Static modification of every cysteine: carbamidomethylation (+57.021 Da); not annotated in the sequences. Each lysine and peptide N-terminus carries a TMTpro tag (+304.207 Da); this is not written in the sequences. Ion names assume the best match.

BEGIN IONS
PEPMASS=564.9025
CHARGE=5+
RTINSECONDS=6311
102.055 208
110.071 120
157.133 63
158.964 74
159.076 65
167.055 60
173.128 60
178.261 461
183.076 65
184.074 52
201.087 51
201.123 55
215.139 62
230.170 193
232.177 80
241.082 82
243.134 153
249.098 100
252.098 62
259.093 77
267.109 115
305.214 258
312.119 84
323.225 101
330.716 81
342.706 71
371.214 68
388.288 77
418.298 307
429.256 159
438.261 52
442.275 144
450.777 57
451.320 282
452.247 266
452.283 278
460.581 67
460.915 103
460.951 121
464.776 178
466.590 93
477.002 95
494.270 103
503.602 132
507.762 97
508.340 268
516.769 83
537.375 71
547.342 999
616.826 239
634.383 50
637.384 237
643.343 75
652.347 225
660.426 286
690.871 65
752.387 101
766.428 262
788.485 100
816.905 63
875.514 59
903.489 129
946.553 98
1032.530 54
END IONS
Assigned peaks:
451.320 y1 +K
508.340 y2 +G
637.384 y3 +E
766.428 y4 +E
903.489 y5 +H
452.247 y5(2+)
1032.530 y6 +E
516.769 y6(2+)
616.826 y8(2+) +SL
652.347 y9(2+) +A
752.387 y11(2+) +AE
816.905 y12(2+) +E
418.298 b1 +L
547.342 b2 +E
660.426 b3 +L
788.485 b4 +Q
875.514 b5 +S
946.553 b6 +A
507.762 y6-H2O(2+)
643.343 y9-H2O(2+)
159.076 internal SA
173.128 internal SL-CO
183.076 internal EA-H2O
201.087 internal EA
201.123 internal SL
215.139 internal EL-CO
241.082 internal EE-H2O
243.134 internal EL
249.098 internal EH-H2O
259.093 internal EE
267.109 internal EH
102.055 imm E
110.071 imm H
305.214 whole tag
Proposed sequence: LELQSALEEAEASLEHEEGK
P(correct): 0.99
Mods: only the fixed ones | Formula: C109[13C]14H200N26[15N]4O44 | Theoretical neutral mass: 2819.4686 Da | Mass error: +2.7 ppm | Intensity explained: 63% | Bond coverage: 16 of 19 | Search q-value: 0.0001 | Order not fixed by the main ion series: L7-E8, A10-E11, S13-L14

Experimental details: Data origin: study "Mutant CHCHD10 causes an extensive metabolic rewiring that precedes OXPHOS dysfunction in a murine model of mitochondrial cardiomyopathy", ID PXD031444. The material is from Mus musculus. The digestion used trypsin. The fragmentation method was HCD, and the measurements were made on Orbitrap Fusion Lumos.